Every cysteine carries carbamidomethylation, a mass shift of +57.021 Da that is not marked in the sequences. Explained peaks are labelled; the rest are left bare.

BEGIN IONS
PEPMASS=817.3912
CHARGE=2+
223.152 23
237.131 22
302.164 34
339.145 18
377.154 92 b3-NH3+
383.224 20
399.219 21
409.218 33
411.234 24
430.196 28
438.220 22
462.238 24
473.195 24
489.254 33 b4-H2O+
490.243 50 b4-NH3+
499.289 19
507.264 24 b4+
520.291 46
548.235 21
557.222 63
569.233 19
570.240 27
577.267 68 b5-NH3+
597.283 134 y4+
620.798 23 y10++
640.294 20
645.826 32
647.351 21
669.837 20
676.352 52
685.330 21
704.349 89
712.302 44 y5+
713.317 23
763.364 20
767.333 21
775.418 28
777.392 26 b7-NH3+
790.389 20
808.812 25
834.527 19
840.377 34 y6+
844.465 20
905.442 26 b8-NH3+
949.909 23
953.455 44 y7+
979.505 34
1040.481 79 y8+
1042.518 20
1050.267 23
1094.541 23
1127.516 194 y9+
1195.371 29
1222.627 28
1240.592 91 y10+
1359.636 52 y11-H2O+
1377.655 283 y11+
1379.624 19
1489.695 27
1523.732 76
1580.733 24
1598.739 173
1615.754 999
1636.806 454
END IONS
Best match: QQHLSSLQDYMQR
Match probability: 99%
Error: +0.0 ppm | Bond coverage: 8 of 12 | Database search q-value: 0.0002 | From protein: Periplakin (PPL, O60437) | Residues whose order the peaks leave open: Y10-R13

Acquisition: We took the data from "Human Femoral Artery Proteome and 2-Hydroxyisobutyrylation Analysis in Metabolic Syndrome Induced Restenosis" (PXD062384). This sample is of Homo sapiens origin. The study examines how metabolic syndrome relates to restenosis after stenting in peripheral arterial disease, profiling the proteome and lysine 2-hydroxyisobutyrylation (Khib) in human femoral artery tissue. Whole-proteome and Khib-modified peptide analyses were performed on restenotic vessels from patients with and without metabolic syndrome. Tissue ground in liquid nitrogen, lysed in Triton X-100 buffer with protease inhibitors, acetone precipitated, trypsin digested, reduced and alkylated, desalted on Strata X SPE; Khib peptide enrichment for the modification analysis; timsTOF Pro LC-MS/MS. Proteolytic enzyme: trypsin. For these measurements the instrument was timsTOF Pro. These are deconvoluted peaks, so an ion of higher charge, the precursor included, can appear at its 1+ m/z.